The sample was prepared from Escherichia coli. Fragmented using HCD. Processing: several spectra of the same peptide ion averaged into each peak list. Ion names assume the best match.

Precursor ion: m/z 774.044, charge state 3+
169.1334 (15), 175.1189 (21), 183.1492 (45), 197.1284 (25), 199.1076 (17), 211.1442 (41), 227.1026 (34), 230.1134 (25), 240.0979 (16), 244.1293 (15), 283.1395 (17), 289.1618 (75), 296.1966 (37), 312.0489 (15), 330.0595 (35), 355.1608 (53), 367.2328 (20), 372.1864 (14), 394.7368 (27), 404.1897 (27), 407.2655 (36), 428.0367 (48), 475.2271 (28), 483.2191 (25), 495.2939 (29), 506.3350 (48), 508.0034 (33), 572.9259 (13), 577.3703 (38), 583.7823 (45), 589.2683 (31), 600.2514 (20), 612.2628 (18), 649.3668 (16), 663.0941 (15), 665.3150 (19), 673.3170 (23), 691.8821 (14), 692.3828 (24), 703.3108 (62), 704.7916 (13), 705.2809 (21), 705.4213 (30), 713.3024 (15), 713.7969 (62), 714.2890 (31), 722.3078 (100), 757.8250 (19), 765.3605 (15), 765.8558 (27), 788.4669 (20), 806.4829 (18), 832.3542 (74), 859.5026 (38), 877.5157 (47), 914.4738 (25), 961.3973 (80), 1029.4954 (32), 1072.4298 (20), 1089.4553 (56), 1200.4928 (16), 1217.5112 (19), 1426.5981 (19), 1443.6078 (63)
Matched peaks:
- 169.1334: PV-CO internal
- 175.1189: y1
- 183.1492: a2
- 197.1284: PV internal
- 199.1076: PE-CO internal
- 211.1442: b2
- 227.1026: PE internal
- 230.1134: QT internal
- 289.1618: y2
- 296.1966: PVV internal
- 355.1608: PEQ internal
- 367.2328: PVVA internal
- 372.1864: AQTA internal
- 404.1897: y3
- 407.2655: b4
- 475.2271: y4
- 483.2191: PEQQ internal
- 495.2939: PVVAQ internal
- 506.3350: b5
- 577.3703: b6
- 589.2683: y5
- 600.2514: y10-H2O(2+)
- 612.2628: PEQQE internal
- 703.3108: y6
- 713.3024: y12-H2O(2+)
- 713.7969: y12-NH3(2+)
- 714.2890: y12-NH3(2+)+i
- 722.3078: y12(2+)
- 757.8250: y13(2+)
- 788.4669: b8-H2O
- 806.4829: b8
- 832.3542: y7
- 859.5026: b9-H2O
- 877.5157: b9
- 961.3973: y8
- 1072.4298: y9-NH3
- 1089.4553: y9
- 1200.4928: y10-NH3
- 1217.5112: y10
- 1443.6078: y12
Candidate: PLPVVAQTAPEQQEENNADNR [99%]
Monoisotopic mass: 2319.1091 Da | Backbone bonds with an ion: 16 of 20 | Source protein: Ribonuclease E (rne, P21513)